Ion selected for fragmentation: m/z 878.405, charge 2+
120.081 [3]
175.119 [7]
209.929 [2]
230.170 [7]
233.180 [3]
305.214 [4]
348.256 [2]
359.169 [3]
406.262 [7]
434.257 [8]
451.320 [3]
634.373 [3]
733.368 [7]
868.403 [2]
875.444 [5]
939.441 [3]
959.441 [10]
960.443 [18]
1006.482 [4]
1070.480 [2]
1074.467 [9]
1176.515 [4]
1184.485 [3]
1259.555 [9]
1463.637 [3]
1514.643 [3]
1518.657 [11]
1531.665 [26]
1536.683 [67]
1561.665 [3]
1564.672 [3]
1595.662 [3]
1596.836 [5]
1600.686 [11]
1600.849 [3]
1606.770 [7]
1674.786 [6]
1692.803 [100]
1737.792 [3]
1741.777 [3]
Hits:
* [+304.2071]-EM[+15.9949]TDAAMFYSNR, probability 90%
Modifications: a TMTpro tag on the N-terminus and oxidation on M2
Molecular formula: C68[13C]7H115N17[15N]2O25S2
Calculated monoisotopic mass: 1754.7928 Da
Intensity explained: 20%
Source protein: Adenylyl cyclase-associated protein (CAP1, A0A9F2QYB0)
Residues: 155-166
Species: Python bivittatus
Measured neutral mass: 1754.795 Da
Residues the ladder does not order: M2-T3, F8-N11
Interpreted peaks:
120.081 [3] "imm F"
175.119 [7] "y1"
209.929 [2] "unknown"
230.170 [7] "unknown"
233.180 [3] "unknown"
305.214 [4] "intact tag"
348.256 [2] "unknown"
359.169 [3] "y3-17"
406.262 [7] "a1"
434.257 [8] "b1"
451.320 [3] "unknown"
634.373 [3] "unknown"
733.368 [7] "b4-64"
868.403 [2] "b5"
875.444 [5] "b6-64"
939.441 [3] "b6"
959.441 [10] "y8"
960.443 [18] "unknown"
1006.482 [4] "b7-64"
1070.480 [2] "b7"
1074.467 [9] "y9"
1176.515 [4] "unknown"
1184.485 [3] "unknown"
1259.555 [9] "unknown"
1463.637 [3] "unknown"
1514.643 [3] "unknown"
1518.657 [11] "unknown"
1531.665 [26] "unknown"
1536.683 [67] "unknown"
1561.665 [3] "unknown"
1564.672 [3] "b11-17"
1595.662 [3] "unknown"
1596.836 [5] "unknown"
1600.686 [11] "unknown"
1600.849 [3] "unknown"
1606.770 [7] "unknown"
1674.786 [6] "unknown"
1692.803 [100] "unknown"
1737.792 [3] "unknown"
1741.777 [3] "unknown"

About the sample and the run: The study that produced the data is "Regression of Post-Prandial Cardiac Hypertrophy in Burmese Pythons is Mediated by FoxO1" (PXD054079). The sample under study is from Python bivittatus. Sample details: material: heart ventricle tissue; mixed: pooled feeding timepoints (TMT multiplex). Digestion of the proteins employed trypsin. The instrument was Q Exactive HF-X. The software merged each recognised isotope cluster into one peak at charge 1.